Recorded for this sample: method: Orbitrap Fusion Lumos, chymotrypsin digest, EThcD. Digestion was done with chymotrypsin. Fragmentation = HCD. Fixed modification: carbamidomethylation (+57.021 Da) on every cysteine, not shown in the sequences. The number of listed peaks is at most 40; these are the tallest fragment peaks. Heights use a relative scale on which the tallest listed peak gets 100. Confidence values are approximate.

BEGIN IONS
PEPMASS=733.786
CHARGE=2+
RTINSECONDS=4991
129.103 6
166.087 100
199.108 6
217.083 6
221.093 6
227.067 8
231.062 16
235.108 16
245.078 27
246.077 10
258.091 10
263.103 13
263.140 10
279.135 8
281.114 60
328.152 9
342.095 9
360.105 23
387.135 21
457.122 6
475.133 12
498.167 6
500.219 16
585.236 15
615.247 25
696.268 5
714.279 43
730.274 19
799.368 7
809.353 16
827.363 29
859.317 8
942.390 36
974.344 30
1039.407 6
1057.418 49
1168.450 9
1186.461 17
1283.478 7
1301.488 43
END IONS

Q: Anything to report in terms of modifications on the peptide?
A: No, nothing to report.

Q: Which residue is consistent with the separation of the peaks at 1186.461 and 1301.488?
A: A residue mass of 115.027, that of aspartate (D), matches the observed gap of 115.027.

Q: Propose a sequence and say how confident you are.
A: TPEPCELDDEDF
P(correct): 90%
Runners-up: PTEPCELDDEDF 5%

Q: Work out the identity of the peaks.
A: [(166.087, "y1"), (199.108, "b2"), (217.083, "internal DE-CO"), (227.067, "internal DE-H2O"), (231.062, "internal DD"), (245.078, "internal DE"), (258.091, "internal PC"), (263.103, "y2-H2O"), (281.114, "y2"), (328.152, "b3"), (342.095, "internal DDE-H2O"), (360.105, "internal DDE"), (387.135, "internal EPC"), (475.133, "internal DDED"), (500.219, "internal PCEL"), (585.236, "b5"), (615.247, "internal PCELD"), (696.268, "b6-H2O"), (714.279, "b6"), (730.274, "internal PCELDD"), (799.368, "a7"), (809.353, "b7-H2O"), (827.363, "b7"), (942.390, "b8"), (1039.407, "b9-H2O"), (1057.418, "b9"), (1168.450, "b10-H2O"), (1186.461, "b10"), (1283.478, "b11-H2O"), (1301.488, "b11")]

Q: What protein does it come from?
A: Monocyte differentiation antigen CD14 (CD14, P08571), residues 21 to 32.

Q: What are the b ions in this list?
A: b2, b3, b5, b6, b7, b8, b9, b10 and b11.

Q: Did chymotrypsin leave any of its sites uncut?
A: Cleavage did not occur after L7; the total is 1.

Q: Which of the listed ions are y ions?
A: y1 and y2.